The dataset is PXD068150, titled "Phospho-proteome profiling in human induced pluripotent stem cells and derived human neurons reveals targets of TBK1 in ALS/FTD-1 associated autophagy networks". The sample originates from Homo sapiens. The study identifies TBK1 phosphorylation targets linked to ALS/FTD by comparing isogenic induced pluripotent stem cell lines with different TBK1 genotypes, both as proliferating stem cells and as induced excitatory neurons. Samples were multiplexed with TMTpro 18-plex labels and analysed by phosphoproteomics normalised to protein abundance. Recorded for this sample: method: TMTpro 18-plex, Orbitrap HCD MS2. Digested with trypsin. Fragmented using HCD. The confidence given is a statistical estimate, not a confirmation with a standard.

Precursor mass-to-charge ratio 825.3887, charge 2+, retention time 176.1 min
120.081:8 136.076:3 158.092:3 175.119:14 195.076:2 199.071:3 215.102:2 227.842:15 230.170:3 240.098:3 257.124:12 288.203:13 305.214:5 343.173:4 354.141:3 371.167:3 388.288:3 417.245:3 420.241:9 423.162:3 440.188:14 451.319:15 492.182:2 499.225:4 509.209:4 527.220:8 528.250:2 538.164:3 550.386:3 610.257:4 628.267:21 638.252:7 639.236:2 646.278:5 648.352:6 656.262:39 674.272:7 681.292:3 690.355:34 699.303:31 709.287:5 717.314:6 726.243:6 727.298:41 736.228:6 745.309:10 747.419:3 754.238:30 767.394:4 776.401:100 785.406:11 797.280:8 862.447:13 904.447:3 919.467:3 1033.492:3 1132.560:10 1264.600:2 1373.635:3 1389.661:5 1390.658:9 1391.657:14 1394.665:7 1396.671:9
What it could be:
* (+304.21)-DVEVDGFS(+79.97)ELR, probability 99%
PTMs: a TMTpro tag on the N-terminus and phosphorylation on S8
Chemical formula: C62[13C]7H110N15[15N]2O27P
Explained intensity: 36%
Cleavages seen: 8 of 10
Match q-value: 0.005
Measured neutral mass: 1648.763 Da
Termini: one end was not made by the enzyme
Order not fixed by the main ion series: V2-E3, F7-S8
Explained peaks:
776.401 → precursor-98^2
690.355 → y6-98
175.119 → y1
288.203 → y2
862.447 → b5
1132.560 → y10-98
420.241 → b1
120.081 → immonium F
648.352 → b3
305.214 → tag ion
158.092 → y1-17
747.419 → b4
919.467 → b6
417.245 → y3
904.447 → y8-98
1033.492 → y9-98
1264.600 → b9-98